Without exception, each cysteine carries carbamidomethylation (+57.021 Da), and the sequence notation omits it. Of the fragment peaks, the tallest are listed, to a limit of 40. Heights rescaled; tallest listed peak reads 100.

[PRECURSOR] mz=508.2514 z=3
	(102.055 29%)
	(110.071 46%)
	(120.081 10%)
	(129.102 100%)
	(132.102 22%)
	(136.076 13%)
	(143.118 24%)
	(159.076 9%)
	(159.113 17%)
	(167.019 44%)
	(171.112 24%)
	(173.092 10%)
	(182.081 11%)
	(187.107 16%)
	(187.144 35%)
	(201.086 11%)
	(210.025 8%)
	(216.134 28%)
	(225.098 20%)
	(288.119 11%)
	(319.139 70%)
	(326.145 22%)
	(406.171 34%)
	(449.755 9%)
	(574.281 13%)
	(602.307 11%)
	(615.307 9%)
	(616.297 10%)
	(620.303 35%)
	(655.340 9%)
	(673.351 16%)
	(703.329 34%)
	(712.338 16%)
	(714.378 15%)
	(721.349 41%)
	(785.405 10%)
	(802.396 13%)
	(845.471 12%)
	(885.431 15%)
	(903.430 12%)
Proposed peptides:
#1 VSKTGEAETITSHY (firm, 99%)
PTMs: none
Chemical formula: C65H103N17O25
Calculated mass: 1521.7311 Da
Error: +0.8 ppm
Intensity explained: 56%
Backbone bonds with an ion: 9 of 13
Protein match: ER lumen protein-retaining receptor 1 (KDELR1, P24390)
Location: 138-151
Termini: one end was not made by the enzyme
Order taken from the database: K3-E6, I10-T11
Fragment matches:
	(102.055 29%) <Imm-E>
	(110.071 46%) <Imm-H>
	(120.081 10%) <n/a>
	(129.102 100%) <n/a>
	(132.102 22%) <n/a>
	(136.076 13%) <Imm-Y>
	(143.118 24%) <n/a>
	(159.076 9%) <internal TG>
	(159.113 17%) <a2>
	(167.019 44%) <n/a>
	(171.112 24%) <n/a>
	(173.092 10%) <internal EA-CO>
	(182.081 11%) <y1>
	(187.107 16%) <b2>
	(187.144 35%) <n/a>
	(201.086 11%) <internal EA>
	(210.025 8%) <n/a>
	(216.134 28%) <internal SK>
	(225.098 20%) <internal SH>
	(288.119 11%) <internal TGE>
	(319.139 70%) <y2>
	(326.145 22%) <internal TSH>
	(406.171 34%) <y3>
	(449.755 9%) <n/a>
	(574.281 13%) <n/a>
	(602.307 11%) <b6>
	(615.307 9%) <n/a>
	(616.297 10%) <n/a>
	(620.303 35%) <y5>
	(655.340 9%) <b7-H2O>
	(673.351 16%) <b7>
	(703.329 34%) <n/a>
	(712.338 16%) <y13++>
	(714.378 15%) <n/a>
	(721.349 41%) <y6>
	(785.405 10%) <n/a>
	(802.396 13%) <b8>
	(845.471 12%) <n/a>
	(885.431 15%) <b9-H2O>
	(903.430 12%) <n/a>

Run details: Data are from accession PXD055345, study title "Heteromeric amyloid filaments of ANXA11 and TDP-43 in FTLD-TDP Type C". Sample species: Homo sapiens. Sarkosyl-insoluble filaments were extracted from cortex of individuals with FTLD-TDP Type C and analysed by chymotryptic peptide mass spectrometry. The aim was to identify the proteins that make up the filaments, including ANXA11 together with TDP-43. Runs are STAGE-tip peptide fractions from two individuals. Proteins were subjected to digestion with chymotrypsin. Mass spectrometer Q Exactive Plus, fragmentation HCD.